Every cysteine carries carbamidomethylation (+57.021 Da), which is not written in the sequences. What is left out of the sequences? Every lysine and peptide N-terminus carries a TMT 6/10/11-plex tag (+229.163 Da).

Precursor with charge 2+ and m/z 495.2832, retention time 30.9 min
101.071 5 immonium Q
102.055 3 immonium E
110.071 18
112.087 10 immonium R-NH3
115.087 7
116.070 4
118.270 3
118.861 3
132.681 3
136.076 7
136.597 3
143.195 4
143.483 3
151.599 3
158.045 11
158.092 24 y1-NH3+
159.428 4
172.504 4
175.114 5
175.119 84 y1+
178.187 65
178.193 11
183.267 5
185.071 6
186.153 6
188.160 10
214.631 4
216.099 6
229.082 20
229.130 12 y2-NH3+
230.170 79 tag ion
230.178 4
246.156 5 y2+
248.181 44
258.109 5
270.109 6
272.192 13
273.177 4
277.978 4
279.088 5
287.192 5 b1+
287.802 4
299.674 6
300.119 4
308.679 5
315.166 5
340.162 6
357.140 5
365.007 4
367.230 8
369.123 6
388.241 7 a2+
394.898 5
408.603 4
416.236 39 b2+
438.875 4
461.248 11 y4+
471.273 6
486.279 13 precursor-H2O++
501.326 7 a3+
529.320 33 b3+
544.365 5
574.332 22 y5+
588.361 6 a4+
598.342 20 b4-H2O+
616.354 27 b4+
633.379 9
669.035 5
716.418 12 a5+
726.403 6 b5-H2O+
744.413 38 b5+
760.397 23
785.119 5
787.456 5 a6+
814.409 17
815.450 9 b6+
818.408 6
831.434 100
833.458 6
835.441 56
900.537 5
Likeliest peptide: GELSQAR
Match confidence: probable, 95%
Error: +1.4 ppm
Matched intensity: 44%
Backbone bonds with an ion: 6 of 6
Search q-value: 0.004
Protein's organism: Homo sapiens

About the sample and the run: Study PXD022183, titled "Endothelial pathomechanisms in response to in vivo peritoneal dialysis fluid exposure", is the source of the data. The sample was sourced from Homo sapiens. The study examines how exposure to conventional glucose-based peritoneal dialysis fluid changes the proteome of peritoneal vascular endothelium. Omental arterioles were micro-dissected from biopsies of children on peritoneal dialysis and of age-matched controls with normal renal function, then compared by TMT multiplexed proteomics; a parallel in vitro endothelial cell model tested dialysis fluid with and without alanyl-glutamine. Digested with trypsin. The instrument was Q Exactive, and the fragmentation method was HCD.